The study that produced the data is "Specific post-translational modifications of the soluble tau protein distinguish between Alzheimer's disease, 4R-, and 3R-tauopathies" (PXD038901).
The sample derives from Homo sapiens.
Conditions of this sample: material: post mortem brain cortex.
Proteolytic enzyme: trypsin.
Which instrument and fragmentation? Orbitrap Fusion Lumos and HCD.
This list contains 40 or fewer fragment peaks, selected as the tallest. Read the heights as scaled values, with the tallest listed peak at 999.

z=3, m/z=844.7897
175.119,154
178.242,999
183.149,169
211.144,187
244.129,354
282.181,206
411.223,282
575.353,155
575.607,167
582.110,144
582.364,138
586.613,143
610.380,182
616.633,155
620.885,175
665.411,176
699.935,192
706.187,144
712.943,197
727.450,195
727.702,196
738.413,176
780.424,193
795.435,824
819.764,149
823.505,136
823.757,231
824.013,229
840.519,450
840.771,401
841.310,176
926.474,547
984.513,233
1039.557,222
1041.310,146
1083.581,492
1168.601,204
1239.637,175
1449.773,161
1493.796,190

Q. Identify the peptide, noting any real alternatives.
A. (-17.03)-QDNKVVIGFVPLAEIMGYSTVLR, 99%

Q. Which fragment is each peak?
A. {"175.119": "y1", "282.181": "int(PLA)", "411.223": "int(PLAE)", "575.353": "y5", "738.413": "y6", "780.424": "b7", "795.435": "y7", "926.474": "y8", "984.513": "b9", "1039.557": "y9", "1083.581": "b10", "1168.601": "y10", "1239.637": "y11", "1449.773": "y13", "1493.796": "b14"}

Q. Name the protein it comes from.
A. Ribosome-releasing factor 2, mitochondrial (GFM2, Q969S9), residues 722 to 744.